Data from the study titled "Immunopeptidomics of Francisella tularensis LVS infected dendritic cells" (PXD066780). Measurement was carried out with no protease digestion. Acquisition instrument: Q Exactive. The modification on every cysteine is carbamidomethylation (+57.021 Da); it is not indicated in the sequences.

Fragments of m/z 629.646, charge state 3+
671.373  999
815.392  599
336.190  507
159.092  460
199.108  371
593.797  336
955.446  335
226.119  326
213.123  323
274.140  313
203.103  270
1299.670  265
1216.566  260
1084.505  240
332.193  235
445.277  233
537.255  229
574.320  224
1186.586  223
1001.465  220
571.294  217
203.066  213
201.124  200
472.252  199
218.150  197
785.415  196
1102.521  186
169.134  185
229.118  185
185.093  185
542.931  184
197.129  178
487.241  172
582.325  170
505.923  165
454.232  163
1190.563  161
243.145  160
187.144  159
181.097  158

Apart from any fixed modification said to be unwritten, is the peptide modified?
No, none.

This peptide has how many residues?
Number of residues: 16.

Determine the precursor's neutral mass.
M = (m/z − 1.00728) × 3 = 1885.916 Da.

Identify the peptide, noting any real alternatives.
LDDIRSDWTNPEINKA
Chance of being right: 0.99

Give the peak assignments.
159.092 immonium W, 201.124 a2, 203.066 internal SD, 218.150 y2, 229.118 b2, 243.145 internal NK, 332.193 y3, 336.190 y6 2+, 445.277 y4, 454.232 internal NPEI, 472.252 internal DIRS, 574.320 y5, 582.325 internal PEINK, 671.373 y6, 785.415 y7, 815.392 b7, 1001.465 b8, 1084.505 b9-H2O, 1102.521 b9, 1216.566 b10

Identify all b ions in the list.
b2, b7, b8, b9 and b10.